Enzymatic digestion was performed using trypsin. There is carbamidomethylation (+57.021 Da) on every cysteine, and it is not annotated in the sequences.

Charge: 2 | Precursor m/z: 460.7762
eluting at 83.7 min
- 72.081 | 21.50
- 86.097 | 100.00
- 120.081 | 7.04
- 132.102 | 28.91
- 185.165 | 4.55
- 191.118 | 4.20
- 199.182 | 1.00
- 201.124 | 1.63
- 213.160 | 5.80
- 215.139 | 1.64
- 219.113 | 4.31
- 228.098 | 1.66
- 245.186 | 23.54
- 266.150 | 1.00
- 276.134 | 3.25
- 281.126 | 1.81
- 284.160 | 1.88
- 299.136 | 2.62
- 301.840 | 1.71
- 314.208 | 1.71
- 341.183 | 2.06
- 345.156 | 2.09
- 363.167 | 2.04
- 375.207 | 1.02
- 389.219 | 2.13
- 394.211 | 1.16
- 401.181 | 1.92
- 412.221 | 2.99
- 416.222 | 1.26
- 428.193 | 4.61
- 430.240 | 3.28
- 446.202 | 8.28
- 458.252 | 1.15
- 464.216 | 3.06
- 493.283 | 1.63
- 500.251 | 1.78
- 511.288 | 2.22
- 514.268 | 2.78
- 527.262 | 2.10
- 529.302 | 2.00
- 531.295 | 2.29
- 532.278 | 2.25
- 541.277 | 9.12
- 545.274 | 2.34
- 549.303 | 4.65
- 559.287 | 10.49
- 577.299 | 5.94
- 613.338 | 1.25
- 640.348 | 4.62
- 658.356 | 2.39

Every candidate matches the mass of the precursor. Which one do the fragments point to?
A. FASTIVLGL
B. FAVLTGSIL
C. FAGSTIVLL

Answer C: FAGSTIVLL. Ion matches (b and y): 2 for A, 3 for B and 7 for C.

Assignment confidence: 99%
What each peak is: immonium V (72.08), immonium L/I (86.10), immonium F (120.08), y1 (132.10), int. IV-CO (185.17), a2 (191.12), int. IV (213.16), int. TI (215.14), b2 (219.11), y2 (245.19), b3 (276.13), int. TIV (314.21), b4-H2O (345.16), b4 (363.17), b5-H2O (446.20), b5 (464.22), a6 (549.30), b6-H2O (559.29), b6 (577.30), b7-H2O (658.36)